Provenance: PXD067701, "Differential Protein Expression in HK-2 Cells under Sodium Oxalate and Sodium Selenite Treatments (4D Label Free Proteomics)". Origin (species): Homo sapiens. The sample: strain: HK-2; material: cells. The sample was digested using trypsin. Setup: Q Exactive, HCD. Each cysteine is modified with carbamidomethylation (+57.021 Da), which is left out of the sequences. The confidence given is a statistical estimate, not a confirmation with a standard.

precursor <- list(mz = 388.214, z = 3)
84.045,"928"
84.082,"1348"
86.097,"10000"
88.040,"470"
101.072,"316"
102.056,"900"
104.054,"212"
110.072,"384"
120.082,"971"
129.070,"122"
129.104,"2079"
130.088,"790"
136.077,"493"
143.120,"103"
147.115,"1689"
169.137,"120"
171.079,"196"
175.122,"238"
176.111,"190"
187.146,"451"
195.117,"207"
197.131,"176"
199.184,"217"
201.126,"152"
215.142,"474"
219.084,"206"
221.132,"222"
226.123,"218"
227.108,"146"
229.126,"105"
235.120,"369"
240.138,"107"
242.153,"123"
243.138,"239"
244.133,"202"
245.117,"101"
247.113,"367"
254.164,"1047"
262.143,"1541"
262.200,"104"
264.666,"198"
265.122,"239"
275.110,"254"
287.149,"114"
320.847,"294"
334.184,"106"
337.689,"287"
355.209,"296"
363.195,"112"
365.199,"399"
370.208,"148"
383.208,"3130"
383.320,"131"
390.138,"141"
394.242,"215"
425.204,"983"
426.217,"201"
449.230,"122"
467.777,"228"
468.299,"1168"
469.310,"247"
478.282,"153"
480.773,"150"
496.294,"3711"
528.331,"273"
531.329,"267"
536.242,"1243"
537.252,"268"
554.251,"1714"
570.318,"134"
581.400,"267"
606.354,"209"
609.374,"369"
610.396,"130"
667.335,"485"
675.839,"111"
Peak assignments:
immonium E-H2O: 84.05
immonium K-NH3: 84.08
immonium L/I: 86.10
immonium D: 88.04
immonium E: 102.06
y1-H2O: 129.10
y1-NH3: 130.09
immonium Y: 136.08
y1: 147.12
int EL-CO: 215.14
b4-NH3++: 240.14
int EL: 243.14
y2-H2O: 244.13
y2-NH3: 245.12
b2: 254.16
y2: 262.14
a3: 355.21
b3-H2O: 365.20
b3: 383.21
y3: 425.20
a4: 468.30
b4-H2O: 478.28
b4: 496.29
y4-H2O: 536.24
y4: 554.25
b5: 609.37
y5: 667.34
Match: RPELIEYDK - 0.99
Modified residues: none
Chemical formula: C52H83N13O17
Theoretical neutral mass: 1161.6030 Da
Matched intensity: 77%
Cleavages seen: 7 of 8
Source protein: Alpha-actinin-4 (ACTN4, O43707)
Residues: 206-214
Organism: Homo sapiens
Measured neutral mass: 1161.620 Da
Specificity: one end was not made by the enzyme
Residues the ladder does not order: R1-P2